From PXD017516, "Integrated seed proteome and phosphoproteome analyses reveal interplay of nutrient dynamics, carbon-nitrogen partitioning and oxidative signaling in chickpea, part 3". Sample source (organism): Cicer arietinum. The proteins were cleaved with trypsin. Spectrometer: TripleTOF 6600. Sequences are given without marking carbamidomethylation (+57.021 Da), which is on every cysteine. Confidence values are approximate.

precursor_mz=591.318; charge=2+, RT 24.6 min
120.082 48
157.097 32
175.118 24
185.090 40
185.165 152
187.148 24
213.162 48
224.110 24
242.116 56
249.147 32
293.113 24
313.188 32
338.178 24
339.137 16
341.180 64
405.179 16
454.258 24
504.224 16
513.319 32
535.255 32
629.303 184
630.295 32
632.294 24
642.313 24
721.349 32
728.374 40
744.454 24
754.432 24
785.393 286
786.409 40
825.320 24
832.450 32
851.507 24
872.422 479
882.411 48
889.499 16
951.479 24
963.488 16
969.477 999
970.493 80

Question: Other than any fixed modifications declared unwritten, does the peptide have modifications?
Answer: No, there is none to report.

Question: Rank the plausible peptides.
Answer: VLPSGVYQYR
Assignment confidence: high, 99%
Close rivals: none in contention

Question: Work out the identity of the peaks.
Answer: 969.477 [y(8)], 872.422 [y(7)], 785.393 [y(6)], 629.303 [y(4)], 185.165 [a(2)], 341.180 [internal PSGV], 213.162 [b(2)], 185.090 [internal PS], 728.374 [y(5)], 157.097 [internal GV], 175.118 [y(1)], 338.178 [y(2)], 454.258 [b(5)], 951.479 [y(8)-H2O]

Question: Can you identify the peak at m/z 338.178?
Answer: m/z 338.178 = y(2); the last 2 residues (YR), charge 1+.

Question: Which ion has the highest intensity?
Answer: Assignment for m/z 969.477: y(8), i.e. the last 8 residues (PSGVYQYR), charge 1+.

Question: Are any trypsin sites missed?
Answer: No.